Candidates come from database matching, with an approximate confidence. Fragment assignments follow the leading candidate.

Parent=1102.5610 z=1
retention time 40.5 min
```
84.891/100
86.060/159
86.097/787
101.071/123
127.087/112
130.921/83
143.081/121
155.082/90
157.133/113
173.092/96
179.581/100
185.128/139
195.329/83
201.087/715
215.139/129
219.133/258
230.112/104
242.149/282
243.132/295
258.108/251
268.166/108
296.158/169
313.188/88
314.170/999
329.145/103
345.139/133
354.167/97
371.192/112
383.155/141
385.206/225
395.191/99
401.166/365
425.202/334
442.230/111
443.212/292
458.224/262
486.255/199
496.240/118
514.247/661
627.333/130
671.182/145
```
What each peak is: y2 +SL at 219.133, b2 +AE at 201.087, b3 +I at 314.170, b4 +E at 443.212, b5 +A at 514.247, b6 +I at 627.333, y4-H2O at 458.224, b5-H2O at 496.240, a2 at 173.092, a5 at 486.255, AI-CO internal at 157.133, AI internal at 185.128, EI-CO internal at 215.139, QE-CO internal at 230.112, IQ internal at 242.149, EI internal at 243.132, QE internal at 258.108, AIQ internal at 313.188, QES internal at 345.139, IQE internal at 371.192, EAIQ internal at 442.230, immonium L/I at 86.097, immonium Q at 101.071
Likeliest peptide: AEIEAIQESL (0.95)
Chemical formula: C47H79N11O19; Share of listed intensity explained: 71%; Cleavages seen: 6 of 9; Neutral mass: 1101.554 Da

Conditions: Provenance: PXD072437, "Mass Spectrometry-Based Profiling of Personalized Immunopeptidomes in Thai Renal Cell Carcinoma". The sample material stems from Homo sapiens. Recorded for this sample: material: kidney tumour tissue; clinical group: renal cell carcinoma; extract: HLA class I immunopeptides (W6/32 immunoprecipitation); fraction: 4. Undigested sample; no protease applied. The instrument used was Q Exactive HF.